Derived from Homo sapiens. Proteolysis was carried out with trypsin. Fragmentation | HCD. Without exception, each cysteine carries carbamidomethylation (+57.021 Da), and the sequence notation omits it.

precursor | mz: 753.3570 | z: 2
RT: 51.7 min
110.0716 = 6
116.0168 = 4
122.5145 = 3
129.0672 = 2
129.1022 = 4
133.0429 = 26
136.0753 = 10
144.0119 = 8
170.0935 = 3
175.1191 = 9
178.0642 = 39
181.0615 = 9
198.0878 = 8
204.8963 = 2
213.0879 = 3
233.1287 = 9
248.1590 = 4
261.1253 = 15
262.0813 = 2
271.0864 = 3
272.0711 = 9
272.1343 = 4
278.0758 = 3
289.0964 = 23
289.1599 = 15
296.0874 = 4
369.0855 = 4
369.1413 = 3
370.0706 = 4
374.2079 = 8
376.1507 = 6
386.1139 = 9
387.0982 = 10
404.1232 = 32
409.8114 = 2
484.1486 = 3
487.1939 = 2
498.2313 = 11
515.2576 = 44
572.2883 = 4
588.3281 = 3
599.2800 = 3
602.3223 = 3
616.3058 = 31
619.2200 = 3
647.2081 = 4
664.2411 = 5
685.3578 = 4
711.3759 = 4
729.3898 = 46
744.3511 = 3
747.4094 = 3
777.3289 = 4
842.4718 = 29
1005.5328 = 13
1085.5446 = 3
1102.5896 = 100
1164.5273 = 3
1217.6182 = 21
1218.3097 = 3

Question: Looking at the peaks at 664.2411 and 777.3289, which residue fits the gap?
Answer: The match is leucine or isoleucine (L/I): gap 113.0878, residue mass 113.0841.

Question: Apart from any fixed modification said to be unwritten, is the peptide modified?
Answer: No.

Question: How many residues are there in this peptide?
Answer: 12 amino acid residues.

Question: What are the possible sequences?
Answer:
  CQDPYILTPENR - 99%

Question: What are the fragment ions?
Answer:
- a1, 133.0429
- Y immonium, 136.0753
- y1, 175.1191
- internal DP, 213.0879
- internal PY-CO, 233.1287
- internal PY, 261.1253
- b2-H2O, 271.0864
- b2-NH3, 272.0711
- y2-NH3, 272.1343
- b2, 289.0964
- y2, 289.1599
- internal PYI, 374.2079
- internal DPY, 376.1507
- b3-H2O, 386.1139
- b3-NH3, 387.0982
- b3, 404.1232
- b4-NH3, 484.1486
- y4-NH3, 498.2313
- y4, 515.2576
- y5-NH3, 599.2800
- y5, 616.3058
- b5-NH3, 647.2081
- b5, 664.2411
- y6-H2O, 711.3759
- y6, 729.3898
- precursor-H2O(2+), 744.3511
- b6, 777.3289
- y7, 842.4718
- y8, 1005.5328
- y9, 1102.5896
- y10, 1217.6182

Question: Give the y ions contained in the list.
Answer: y1, y2, y4, y5, y6, y7, y8, y9 and y10.

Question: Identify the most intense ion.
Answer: The ion y9 gives the peak at m/z 1102.5896; it corresponds to the last 9 residues (PYILTPENR), charge 1+.

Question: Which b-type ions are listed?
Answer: b2, b3, b5 and b6.

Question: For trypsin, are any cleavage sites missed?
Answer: No.